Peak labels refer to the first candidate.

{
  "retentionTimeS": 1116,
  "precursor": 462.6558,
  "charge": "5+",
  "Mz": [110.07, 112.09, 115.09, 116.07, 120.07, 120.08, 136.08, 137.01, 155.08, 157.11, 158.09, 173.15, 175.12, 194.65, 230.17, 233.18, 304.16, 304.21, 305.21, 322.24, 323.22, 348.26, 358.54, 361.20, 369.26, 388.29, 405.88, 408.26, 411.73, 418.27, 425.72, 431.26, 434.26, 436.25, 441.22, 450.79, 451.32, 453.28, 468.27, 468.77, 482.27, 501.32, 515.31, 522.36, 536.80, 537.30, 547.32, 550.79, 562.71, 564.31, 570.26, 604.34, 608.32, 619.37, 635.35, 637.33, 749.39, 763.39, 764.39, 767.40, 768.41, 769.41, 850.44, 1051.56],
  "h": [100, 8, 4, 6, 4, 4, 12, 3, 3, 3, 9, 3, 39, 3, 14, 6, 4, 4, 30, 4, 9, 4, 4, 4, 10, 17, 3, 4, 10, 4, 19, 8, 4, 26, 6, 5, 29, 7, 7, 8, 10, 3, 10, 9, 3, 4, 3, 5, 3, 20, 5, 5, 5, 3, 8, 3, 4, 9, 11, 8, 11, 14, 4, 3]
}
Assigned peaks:
175.12,y1
304.16,y2
441.22,y3
570.26,y4
369.26,b1^2
450.79,b2^2
515.31,b3^2
157.11,y1-H2O
158.09,y1-NH3
110.07,imm(H)
112.09,imm(R-NH3)
136.08,imm(Y)
305.21,cleaved tag
Rank 1: (tmtpro)-K(tmtpro)YEM(ox)MK(tmtpro)EHER
How sure: weak, 50%
Alternatives: (tmtpro)-K(tmtpro)YEMM(ox)K(tmtpro)EHER (weak, 45%)
Positional isomers that this scan does not fully resolve.
Protein match: Nucleobindin-2 (NUCB2, P80303)
Location: 179-188
Taxon: Homo sapiens

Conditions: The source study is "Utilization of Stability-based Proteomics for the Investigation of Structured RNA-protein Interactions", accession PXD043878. The sample analysed here came from Homo sapiens. The peptides result from digestion with trypsin. For these measurements the instrument was Orbitrap Exploris 480 and fragmentation was done by HCD.